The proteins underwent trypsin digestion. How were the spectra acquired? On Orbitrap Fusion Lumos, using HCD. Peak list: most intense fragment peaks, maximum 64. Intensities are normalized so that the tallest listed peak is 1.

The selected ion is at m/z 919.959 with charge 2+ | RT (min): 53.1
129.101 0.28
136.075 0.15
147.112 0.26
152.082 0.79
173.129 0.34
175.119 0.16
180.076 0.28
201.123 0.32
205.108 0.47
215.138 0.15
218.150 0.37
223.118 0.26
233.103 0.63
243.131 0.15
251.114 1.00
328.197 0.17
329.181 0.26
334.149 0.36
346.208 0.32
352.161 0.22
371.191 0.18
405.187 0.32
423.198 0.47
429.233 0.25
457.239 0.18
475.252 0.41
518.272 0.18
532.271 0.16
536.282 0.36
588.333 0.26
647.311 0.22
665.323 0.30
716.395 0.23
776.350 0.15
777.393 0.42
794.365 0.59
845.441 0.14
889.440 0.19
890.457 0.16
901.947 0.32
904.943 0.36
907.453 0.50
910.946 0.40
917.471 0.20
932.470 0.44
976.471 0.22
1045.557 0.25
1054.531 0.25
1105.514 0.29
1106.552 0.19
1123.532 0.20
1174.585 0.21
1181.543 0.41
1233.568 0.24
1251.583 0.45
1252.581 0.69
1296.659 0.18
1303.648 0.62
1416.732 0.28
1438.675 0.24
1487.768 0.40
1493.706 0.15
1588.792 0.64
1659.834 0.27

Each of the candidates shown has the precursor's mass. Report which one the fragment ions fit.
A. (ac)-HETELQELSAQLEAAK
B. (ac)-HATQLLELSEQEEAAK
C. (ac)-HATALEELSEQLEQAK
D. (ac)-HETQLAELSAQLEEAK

(ac)-HATALEELSEQLEQAK, candidate C. Matched b and y ions: 4 for A, 9 for B, 26 for C and 4 for D.

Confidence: 0.90
Fragment ions:
* 147.112 = y1
* 218.150 = y2
* 346.208 = y3
* 475.252 = y4
* 588.333 = y5
* 716.395 = y6
* 845.441 = y7
* 932.470 = y8
* 1045.557 = y9
* 1174.585 = y10
* 1303.648 = y11
* 1416.732 = y12
* 1487.768 = y13
* 1588.792 = y14
* 1659.834 = y15
* 180.076 = b1
* 251.114 = b2
* 352.161 = b3
* 423.198 = b4
* 536.282 = b5
* 665.323 = b6
* 794.365 = b7
* 907.453 = b8
* 1123.532 = b10
* 1251.583 = b11
* 1493.706 = b13
* 129.101 = y1-H2O
* 201.123 = y2-NH3
* 328.197 = y3-H2O
* 329.181 = y3-NH3
* 457.239 = y4-H2O
* 233.103 = b2-H2O
* 334.149 = b3-H2O
* 405.187 = b4-H2O
* 518.272 = b5-H2O
* 647.311 = b6-H2O
* 776.350 = b7-H2O
* 889.440 = b8-H2O
* 976.471 = b9-H2O
* 1105.514 = b10-H2O
* 1233.568 = b11-H2O
* 152.082 = a1
* 223.118 = a2
* 910.946 = precursor-H2O²⁺
* 371.191 = internal EQL
* 1252.581 = b11 13C